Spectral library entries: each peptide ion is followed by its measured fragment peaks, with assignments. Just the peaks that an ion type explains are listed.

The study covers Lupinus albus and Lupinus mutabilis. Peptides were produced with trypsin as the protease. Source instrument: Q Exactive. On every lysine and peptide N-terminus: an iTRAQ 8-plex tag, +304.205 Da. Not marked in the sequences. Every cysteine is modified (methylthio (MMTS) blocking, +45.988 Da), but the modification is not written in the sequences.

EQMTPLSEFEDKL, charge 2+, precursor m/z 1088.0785
277.12	4 "EF internal"
305.21	28 "intact tag"
406.26	10 "a1"
434.26	100 "b1"
562.32	72 "b2"
564.40	91 "y2"
693.35	68 "b3"
776.39	36 "b4-H2O"
794.41	100 "b4"
955.53	20 "y5"
1004.53	27 "b6"
1022.52	37 "b12++"
1079.07	57 "parent-H2O++"
1171.61	18 "y7"
1220.62	30 "b8"
1381.75	95 "y9"
1482.79	25 "y10"
1496.72	11 "b10"
1611.75	51 "b11"
1741.87	26 "y12"
Match confidence: near certain, 99%

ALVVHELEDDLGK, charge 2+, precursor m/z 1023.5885
305.21	33 "intact tag"
376.25	92 "b1"
451.32	52 "y1"
461.34	14 "a2"
489.33	87 "b2"
508.34	26 "y2"
588.40	100 "b3"
621.42	43 "y3"
687.47	70 "b4"
736.45	24 "y4"
953.57	38 "b6"
1093.60	22 "y7"
1204.63	10 "y8-H2O"
1222.64	25 "y8"
1310.73	21 "b9"
1359.70	65 "y9"
1425.76	36 "b10"
1458.78	41 "y10"
1557.84	19 "y11"
1595.86	12 "b12"
Match confidence: near certain, 99%

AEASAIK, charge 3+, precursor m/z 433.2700
282.70	6 "y2++"
305.21	14 "intact tag"
451.32	100 "y1"
477.30	4 "a2"
487.28	6 "b2-H2O"
505.29	38 "b2"
548.33	5 "a3"
564.40	26 "y2"
576.33	24 "b3"
645.35	39 "b4-H2O"
663.36	22 "b4"
706.40	5 "a5"
716.38	14 "b5-H2O"
722.47	4 "y4"
734.40	18 "b5"
Match confidence: very likely, 95%

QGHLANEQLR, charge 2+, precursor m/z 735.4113
175.12	36 "y1"
288.20	6 "y2"
405.28	10 "a1"
416.26	19 "y3"
433.27	71 "b1"
463.26	6 "b6++"
490.29	20 "b2"
527.78	12 "b7++"
545.31	6 "y4"
591.81	17 "b8++"
599.36	14 "a3"
627.35	25 "b3"
659.35	14 "y5"
726.90	61 "parent-NH3++"
730.39	40 "y6"
740.44	16 "b4"
811.47	9 "b5"
843.47	34 "y7"
925.52	6 "b6"
980.53	31 "y8"
1020.52	7 "y9-NH3"
1037.55	100 "y9"
1054.55	9 "b7"
1182.61	6 "b8"
Match confidence: near certain, 99%